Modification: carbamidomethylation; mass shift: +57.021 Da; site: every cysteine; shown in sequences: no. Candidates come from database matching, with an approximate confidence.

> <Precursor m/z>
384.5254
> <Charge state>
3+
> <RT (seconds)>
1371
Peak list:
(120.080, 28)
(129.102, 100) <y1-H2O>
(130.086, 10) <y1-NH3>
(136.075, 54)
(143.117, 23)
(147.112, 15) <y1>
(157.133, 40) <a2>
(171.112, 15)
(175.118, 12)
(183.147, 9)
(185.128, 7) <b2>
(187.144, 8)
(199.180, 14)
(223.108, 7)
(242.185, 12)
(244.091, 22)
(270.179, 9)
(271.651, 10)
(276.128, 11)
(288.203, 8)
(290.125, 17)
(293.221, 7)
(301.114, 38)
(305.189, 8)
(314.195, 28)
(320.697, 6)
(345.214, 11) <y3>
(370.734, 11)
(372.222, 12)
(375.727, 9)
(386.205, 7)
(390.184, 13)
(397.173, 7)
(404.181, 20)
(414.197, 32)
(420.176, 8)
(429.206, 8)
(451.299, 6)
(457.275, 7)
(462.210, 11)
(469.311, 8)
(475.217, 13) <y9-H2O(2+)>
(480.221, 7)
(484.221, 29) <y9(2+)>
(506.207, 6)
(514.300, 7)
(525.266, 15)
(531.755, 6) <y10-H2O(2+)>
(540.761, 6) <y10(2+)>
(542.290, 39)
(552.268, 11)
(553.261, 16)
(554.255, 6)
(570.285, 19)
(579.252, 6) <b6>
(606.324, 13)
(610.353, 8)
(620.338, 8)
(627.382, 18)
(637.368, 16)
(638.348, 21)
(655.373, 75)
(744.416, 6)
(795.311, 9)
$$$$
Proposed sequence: AIVAGEVEPTK with a calcium ion in place of two protons (+37.947 Da) (unlocalised) [40%]
Precursor neutral mass: 1150.554 Da

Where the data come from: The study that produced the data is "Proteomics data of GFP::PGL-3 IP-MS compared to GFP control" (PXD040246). Sample species: Caenorhabditis elegans. Sample details: material: embryos; treatment: heat stress (26 °C); extract: GFP-Trap immunoprecipitation. For digestion, trypsin was used. The peptide ions were fragmented by HCD; the mass spectrometer was Orbitrap Exploris 480.